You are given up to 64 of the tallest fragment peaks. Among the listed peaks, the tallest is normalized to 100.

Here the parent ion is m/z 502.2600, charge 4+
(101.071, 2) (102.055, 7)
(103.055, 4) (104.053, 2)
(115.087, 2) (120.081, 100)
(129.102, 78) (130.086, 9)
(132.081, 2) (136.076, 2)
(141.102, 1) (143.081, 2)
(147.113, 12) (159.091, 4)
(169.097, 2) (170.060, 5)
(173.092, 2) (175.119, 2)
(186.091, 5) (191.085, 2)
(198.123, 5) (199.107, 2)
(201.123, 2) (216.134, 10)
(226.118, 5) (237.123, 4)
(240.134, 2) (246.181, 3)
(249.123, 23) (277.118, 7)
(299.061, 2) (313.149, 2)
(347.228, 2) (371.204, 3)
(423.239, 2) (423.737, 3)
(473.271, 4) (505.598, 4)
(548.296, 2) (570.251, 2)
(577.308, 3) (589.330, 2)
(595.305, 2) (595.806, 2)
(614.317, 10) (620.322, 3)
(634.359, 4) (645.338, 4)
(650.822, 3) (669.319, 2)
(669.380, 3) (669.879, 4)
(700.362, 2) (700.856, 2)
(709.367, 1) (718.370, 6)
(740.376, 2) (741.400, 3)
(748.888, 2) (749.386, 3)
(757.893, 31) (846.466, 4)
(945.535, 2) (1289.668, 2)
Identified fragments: 101.07 -> Q immonium; 102.06 -> E immonium; 120.08 -> F immonium; 129.10 -> y1-H2O; 130.09 -> y1-NH3; 147.11 -> y1; 198.12 -> int. PQ-CO; 201.12 -> int. TV; 216.13 -> int. SK; 226.12 -> int. PQ; 246.18 -> y2; 249.12 -> a2; 277.12 -> b2; 313.15 -> int. PQS; 347.23 -> y3; 423.74 -> y7++; 473.27 -> y8++; 505.60 -> y13+++; 548.30 -> y14+++; 570.25 -> int. PQSQE; 577.31 -> y15+++; 589.33 -> y5; 620.32 -> y16+++; 645.34 -> y11++; 669.32 -> int. PQSQEV; 700.36 -> y6-H2O; 700.86 -> y12-NH3++; 709.37 -> y12++; 718.37 -> y6; 748.89 -> y13-H2O++; 749.39 -> y13-NH3++; 757.89 -> y13++; 846.47 -> y7; 945.54 -> y8; 1289.67 -> y11
Putative peptide: FESKPQSQEVKENQTVK (high)
PTMs: none
Calculated mass: 2005.0116 Da
Mass error: -0.4 ppm
Explained intensity: 81%
Bonds covered: 13 of 16
Taxon: Homo sapiens
Measured neutral mass: 2005.011 Da
Residues whose order the peaks leave open: S7-E9, N13-Q14

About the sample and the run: Sample: Homo sapiens. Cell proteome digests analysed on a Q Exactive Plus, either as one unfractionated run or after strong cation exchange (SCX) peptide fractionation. Sample details: method: strong cation exchange fractionation; extract: strong cation exchange peptide fraction; fraction: SCX fraction 5. The digest was prepared with trypsin. Fragmentation | HCD.